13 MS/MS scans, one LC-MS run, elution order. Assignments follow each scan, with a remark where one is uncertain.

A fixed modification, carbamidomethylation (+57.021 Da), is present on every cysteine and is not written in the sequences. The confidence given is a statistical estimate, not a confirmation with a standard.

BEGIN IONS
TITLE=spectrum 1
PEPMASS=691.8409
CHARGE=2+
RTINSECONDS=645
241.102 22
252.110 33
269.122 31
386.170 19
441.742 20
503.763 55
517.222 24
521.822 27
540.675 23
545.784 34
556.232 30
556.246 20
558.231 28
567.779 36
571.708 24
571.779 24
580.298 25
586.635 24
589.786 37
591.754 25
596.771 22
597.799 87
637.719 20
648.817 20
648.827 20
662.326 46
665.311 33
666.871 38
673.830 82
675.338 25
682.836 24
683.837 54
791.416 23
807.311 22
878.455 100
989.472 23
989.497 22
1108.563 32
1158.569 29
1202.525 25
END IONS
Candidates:
* STSTQSDSSNLKK | likely, 75%
Marked peaks:
* 503.763 = y(9)++
* 597.799 = y(11)++
* 682.836 = precursor-H2O++
* 791.416 = y(7)
* 878.455 = y(8)
* 989.497 = y(9)-NH3

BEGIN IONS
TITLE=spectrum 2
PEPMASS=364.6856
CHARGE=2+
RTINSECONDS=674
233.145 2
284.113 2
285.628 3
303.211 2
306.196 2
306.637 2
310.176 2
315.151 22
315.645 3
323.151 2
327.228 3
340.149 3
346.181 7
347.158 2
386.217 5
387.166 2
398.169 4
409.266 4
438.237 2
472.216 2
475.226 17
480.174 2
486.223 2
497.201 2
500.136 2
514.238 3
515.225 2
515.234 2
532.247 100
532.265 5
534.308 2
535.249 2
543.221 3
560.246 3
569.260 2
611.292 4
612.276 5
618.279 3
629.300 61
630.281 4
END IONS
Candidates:
* VPGENGR | very likely, 90%
Mass error: -6.4 ppm; Bonds covered: 4 of 6
Marked peaks:
* 306.637 = y(6)-NH3++
* 315.151 = y(6)++
* 346.181 = y(3)
* 398.169 = PGEN internal
* 475.226 = y(4)
* 514.238 = y(5)-H2O
* 515.225 = y(5)-NH3
* 532.247 = y(5)
* 611.292 = y(6)-H2O
* 612.276 = y(6)-NH3
* 629.300 = y(6)

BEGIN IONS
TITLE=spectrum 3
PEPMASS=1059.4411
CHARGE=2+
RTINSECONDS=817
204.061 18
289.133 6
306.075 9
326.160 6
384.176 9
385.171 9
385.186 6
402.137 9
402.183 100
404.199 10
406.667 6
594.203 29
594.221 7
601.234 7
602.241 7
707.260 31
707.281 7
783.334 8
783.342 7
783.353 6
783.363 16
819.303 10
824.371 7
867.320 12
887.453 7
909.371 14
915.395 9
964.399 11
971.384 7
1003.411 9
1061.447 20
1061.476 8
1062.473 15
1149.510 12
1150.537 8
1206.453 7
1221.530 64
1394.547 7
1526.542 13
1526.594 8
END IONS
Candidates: none found

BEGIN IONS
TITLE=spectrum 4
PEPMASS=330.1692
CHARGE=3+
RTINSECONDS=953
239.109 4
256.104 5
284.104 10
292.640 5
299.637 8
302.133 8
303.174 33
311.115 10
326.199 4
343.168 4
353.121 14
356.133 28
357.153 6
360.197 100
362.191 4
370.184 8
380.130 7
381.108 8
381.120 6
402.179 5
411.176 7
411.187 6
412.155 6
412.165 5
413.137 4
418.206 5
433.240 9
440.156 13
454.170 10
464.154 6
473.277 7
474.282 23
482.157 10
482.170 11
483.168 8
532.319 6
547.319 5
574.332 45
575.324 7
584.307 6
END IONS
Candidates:
* NYHTLGGAR | likely, 70%
Marked peaks:
* 303.174 = y(3)
* 343.168 = y(4)-NH3
* 360.197 = y(4)
* 402.179 = YHT internal
* 473.277 = y(5)
* 574.332 = y(6)

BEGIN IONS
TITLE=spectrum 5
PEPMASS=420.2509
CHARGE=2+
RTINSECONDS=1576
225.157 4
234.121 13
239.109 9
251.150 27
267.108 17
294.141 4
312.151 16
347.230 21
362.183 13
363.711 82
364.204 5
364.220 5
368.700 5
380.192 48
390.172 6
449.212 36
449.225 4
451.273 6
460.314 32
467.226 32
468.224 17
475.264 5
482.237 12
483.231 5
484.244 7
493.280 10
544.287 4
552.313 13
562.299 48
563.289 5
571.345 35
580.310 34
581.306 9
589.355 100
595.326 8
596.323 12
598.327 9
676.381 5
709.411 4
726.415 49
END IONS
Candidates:
* LHELSLK | very likely, 85%
Mass error: -4.8 ppm; Bonds covered: 5 of 6
Marked peaks:
* 251.150 = b(2)
* 267.108 = HE internal
* 347.230 = y(3)
* 362.183 = b(3)-H2O
* 363.711 = y(6)++
* 380.192 = b(3)
* 460.314 = y(4)
* 467.226 = HELS internal
* 475.264 = b(4)-H2O
* 493.280 = b(4)
* 552.313 = a(5)
* 562.299 = b(5)-H2O
* 571.345 = y(5)-H2O
* 580.310 = b(5)
* 589.355 = y(5)
* 726.415 = y(6)

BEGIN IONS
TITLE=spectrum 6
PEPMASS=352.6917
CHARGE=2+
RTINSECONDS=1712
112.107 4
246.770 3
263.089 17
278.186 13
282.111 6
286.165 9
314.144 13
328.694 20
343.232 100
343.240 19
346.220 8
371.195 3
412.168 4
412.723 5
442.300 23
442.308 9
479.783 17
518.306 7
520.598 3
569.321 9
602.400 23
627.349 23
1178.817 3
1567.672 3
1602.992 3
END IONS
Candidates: no reliable match

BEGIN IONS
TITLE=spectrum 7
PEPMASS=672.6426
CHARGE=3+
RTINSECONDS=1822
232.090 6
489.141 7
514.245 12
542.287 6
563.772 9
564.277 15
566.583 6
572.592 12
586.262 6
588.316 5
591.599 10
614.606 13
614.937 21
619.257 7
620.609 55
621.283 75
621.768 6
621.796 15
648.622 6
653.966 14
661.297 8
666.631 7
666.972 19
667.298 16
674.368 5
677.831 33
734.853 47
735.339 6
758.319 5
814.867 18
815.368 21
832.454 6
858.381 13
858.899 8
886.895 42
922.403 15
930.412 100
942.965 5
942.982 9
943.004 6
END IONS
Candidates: unassigned

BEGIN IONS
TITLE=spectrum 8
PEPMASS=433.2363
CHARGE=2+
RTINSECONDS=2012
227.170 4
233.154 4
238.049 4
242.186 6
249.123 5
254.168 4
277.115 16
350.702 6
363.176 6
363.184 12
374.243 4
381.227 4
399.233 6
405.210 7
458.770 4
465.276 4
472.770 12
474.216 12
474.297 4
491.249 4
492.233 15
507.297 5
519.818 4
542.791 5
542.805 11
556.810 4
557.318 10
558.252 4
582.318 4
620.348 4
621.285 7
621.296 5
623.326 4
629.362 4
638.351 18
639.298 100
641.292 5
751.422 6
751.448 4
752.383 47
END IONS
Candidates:
* ILFETDK | likely, 80%
Marked peaks:
* 363.184 = y(3)
* 374.243 = b(3)
* 474.216 = y(4)-H2O
* 491.249 = LFET internal
* 492.233 = y(4)
* 621.285 = y(5)-H2O
* 639.298 = y(5)
* 752.383 = y(6)

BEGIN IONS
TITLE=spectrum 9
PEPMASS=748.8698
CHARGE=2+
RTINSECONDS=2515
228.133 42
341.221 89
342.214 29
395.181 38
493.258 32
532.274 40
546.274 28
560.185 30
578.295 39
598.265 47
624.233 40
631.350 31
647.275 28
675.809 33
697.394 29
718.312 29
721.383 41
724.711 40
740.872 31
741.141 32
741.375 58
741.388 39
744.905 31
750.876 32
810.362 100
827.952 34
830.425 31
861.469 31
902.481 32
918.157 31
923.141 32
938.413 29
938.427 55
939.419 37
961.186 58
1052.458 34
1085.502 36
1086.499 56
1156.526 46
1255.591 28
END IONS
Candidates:
* LNIAFQYDAQEGK | near certain, 98%
Mass error: -3.8 ppm; Bonds covered: 6 of 12
Marked peaks:
* 228.133 = b(2)
* 341.221 = b(3)
* 532.274 = y(5)
* 810.362 = y(7)
* 938.427 = y(8)
* 1085.502 = y(9)
* 1156.526 = y(10)

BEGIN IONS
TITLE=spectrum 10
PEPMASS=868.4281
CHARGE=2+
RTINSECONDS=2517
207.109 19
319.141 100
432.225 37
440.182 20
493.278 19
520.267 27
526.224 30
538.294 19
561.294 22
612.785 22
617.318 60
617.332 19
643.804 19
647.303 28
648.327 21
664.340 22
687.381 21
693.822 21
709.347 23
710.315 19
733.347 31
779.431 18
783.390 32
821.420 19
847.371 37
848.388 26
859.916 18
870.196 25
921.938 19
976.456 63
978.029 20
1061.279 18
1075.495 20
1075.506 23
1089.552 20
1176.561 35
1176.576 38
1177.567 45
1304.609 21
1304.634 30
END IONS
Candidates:
* AIEIAYNDLEAEQTR | toss-up, 50%
Marked peaks:
* 733.347 = y(6)
* 859.916 = precursor-NH3++
* 1075.506 = y(9)

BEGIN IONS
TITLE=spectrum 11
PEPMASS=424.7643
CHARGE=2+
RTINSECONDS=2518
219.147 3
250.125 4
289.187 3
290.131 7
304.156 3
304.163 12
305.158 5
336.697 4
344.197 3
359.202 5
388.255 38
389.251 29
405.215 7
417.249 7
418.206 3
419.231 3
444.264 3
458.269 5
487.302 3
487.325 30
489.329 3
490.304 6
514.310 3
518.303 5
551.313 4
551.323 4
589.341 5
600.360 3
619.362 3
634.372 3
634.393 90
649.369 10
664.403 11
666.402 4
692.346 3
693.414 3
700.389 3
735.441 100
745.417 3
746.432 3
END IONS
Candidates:
* LTFVGLAK | very likely, 95%
Mass error: -3.2 ppm; Bonds covered: 5 of 7
Marked peaks:
* 344.197 = b(3)-H2O
* 388.255 = y(4)
* 405.215 = TFVG internal
* 417.249 = FVGL internal
* 487.325 = y(5)
* 490.304 = a(5)
* 518.303 = b(5)
* 634.393 = y(6)
* 735.441 = y(7)

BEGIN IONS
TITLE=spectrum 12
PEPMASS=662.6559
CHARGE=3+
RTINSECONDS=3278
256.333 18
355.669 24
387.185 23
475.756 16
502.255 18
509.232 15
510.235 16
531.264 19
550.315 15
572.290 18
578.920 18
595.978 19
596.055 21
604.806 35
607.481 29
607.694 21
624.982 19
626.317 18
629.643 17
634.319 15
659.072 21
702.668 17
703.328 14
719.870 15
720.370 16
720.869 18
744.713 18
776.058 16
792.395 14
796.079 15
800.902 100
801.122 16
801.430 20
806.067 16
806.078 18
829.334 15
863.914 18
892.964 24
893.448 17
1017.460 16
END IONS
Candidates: no confident match

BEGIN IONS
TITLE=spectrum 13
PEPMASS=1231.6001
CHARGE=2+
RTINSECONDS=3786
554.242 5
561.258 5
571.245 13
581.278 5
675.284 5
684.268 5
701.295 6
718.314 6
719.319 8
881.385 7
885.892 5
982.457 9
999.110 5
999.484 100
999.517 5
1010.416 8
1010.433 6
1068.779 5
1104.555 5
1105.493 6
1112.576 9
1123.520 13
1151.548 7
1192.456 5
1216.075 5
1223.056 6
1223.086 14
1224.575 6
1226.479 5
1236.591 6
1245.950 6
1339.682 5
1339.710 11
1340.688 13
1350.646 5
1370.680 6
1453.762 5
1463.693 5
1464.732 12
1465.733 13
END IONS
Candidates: no peptide assigned

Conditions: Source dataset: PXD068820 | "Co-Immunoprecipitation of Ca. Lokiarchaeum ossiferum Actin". The specimen is from Candidatus Lokiarchaeum ossiferum. Recorded for this sample: material: formaldehyde-crosslinked cell lysate; treatment: anti-Lokiactin antibody pull-down; extract: immunoprecipitation, on-bead digest. Cleavage enzyme: trypsin. Run on timsTOF HT.